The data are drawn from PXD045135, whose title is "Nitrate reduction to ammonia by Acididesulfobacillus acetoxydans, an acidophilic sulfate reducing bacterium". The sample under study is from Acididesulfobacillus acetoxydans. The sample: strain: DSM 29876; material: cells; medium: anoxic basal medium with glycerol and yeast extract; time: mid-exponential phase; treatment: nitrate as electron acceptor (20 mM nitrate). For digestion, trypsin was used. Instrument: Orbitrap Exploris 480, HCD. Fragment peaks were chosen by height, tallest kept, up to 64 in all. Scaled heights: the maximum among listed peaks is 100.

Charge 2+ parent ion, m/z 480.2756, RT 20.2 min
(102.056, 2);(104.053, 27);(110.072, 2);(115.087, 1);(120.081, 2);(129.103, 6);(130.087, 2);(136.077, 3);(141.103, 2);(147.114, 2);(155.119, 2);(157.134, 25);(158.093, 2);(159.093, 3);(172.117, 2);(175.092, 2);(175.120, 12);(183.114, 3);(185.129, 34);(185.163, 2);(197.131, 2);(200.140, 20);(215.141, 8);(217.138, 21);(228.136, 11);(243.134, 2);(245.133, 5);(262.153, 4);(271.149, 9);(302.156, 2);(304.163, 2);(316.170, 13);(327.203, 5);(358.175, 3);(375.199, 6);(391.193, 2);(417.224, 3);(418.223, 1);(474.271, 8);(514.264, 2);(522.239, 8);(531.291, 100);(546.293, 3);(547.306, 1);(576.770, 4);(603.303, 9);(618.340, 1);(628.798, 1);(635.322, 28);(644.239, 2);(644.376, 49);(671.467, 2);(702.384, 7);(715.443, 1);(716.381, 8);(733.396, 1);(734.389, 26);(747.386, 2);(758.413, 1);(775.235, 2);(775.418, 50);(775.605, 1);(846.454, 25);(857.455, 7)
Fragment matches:
102.056: imm E
104.053: imm M
157.134: a2
158.093: y1-NH3
175.120: y1
185.129: b2
217.138: internal MI-CO
245.133: internal MI
302.156: internal MIG
304.163: y2
316.170: b3
358.175: y3-NH3
375.199: y3
474.271: y4
514.264: y5-NH3
531.291: y5
644.376: y6
775.418: y7
846.454: y8
Match: LAMIGVAER 99%
Modified residues: none; Monoisotopic mass: 958.5270 Da; Error: +10.1 ppm; Matched intensity: 64%; Bond coverage: 8 of 8; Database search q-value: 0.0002; Source protein: DNA polymerase I (polA, A0A8S0WPX1); Position in protein: 920-928; Precursor neutral mass: 958.537 Da; Stretches of unproven order: none
Likely also present: NLVLMESR/2 at m/z 481.26, with b2 228.136, y2 262.153, b3 327.203, y3 391.193, y4 522.239, y5 635.322, y6 734.389